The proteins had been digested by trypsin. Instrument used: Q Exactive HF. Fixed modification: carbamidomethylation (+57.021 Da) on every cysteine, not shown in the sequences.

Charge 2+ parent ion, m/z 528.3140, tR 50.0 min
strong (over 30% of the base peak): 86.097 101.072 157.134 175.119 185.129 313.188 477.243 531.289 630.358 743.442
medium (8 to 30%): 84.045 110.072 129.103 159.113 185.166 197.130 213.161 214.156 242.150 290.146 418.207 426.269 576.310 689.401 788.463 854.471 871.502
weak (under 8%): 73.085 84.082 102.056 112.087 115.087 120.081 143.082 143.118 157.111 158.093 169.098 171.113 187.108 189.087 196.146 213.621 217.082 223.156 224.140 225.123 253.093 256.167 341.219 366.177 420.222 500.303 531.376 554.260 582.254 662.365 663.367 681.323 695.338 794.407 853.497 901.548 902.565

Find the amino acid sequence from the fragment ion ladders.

For the precursor at m/z 528.3140 in charge state 2+, the neutral mass is 1054.613 Da.

Beginning at water plus a proton (19.018), read the y ions from the C-terminus:
y1 175.119: +156.101 = R
y2 290.146: +115.027 = D
y3 418.207: +128.061 = Q
y4 531.289: +113.082 = L/I
y5 630.358: +99.069 = V
y6 743.442: +113.084 = L/I
y7 871.502: +128.060 = Q
The whole peptide (MH+) lies 184.12 above the last y ion, matching a gap, perhaps A + L/I

b ions: N-terminus first, starting mass one proton (1.007):
b2 185.129: +184.122 = a gap, perhaps A + L/I
b3 313.188: +128.059 = Q
b4 426.269: +113.081 = L/I

Together the steps give {184.122}QLVLQDR, with each open stretch written as its mass. I and L are not distinguished.

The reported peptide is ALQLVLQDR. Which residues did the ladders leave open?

AL weighs 184.121, for the gap of 184.122.
Total: 1054.613 Da calculated, 1054.613 Da from the precursor.

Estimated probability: 0.99
Annotation: 84.045 [immonium Q-NH3] | 86.097 [immonium L/I] | 101.072 [immonium Q] | 112.087 [immonium R-NH3] | 157.134 [a2] | 158.093 [y1-NH3] | 175.119 [y1] | 185.129 [b2] | 185.166 [internal LV-CO] | 213.161 [internal LV] | 214.156 [internal LQ-CO] | 242.150 [internal LQ] | 290.146 [y2] | 313.188 [b3] | 341.219 [internal QLV] | 418.207 [y3] | 426.269 [b4] | 531.289 [y4] | 630.358 [y5] | 743.442 [y6] | 853.497 [y7-H2O] | 854.471 [y7-NH3] | 871.502 [y7]
Probable second peptide in the scan: VSEIDHIVLVGGSTR, 3+, precursor 527.96. Ions: 187.108 [b2] | 420.222 [y4] | 477.243 [y5] | 576.310 [y6] | 681.323 [b6] | 788.463 [y8] | 794.407 [b7] | 901.548 [y9]